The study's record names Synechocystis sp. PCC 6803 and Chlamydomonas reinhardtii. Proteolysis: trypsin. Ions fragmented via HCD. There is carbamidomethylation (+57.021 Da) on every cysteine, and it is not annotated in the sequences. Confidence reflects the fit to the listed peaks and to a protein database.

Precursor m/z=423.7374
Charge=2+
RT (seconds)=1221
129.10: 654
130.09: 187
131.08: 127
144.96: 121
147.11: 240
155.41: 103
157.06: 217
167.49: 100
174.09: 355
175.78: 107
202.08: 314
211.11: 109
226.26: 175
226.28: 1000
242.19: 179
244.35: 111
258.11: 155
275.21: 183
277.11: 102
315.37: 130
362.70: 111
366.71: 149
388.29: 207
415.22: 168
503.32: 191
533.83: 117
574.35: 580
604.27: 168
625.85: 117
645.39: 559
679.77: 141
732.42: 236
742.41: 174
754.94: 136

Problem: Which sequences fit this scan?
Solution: NSAADLKK
Match confidence: 99%

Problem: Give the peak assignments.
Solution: {"y1-H2O": 129.10, "y1-NH3": 130.09, "y1": 147.11, "a2": 174.09, "b2": 202.08, "int(LK)": 242.19, "int(AAD)": 258.11, "y2": 275.21, "y7(2+)": 366.71, "y3": 388.29, "prec-NH3(2+)": 415.22, "y4": 503.32, "y5": 574.35, "y6": 645.39, "y7": 732.42}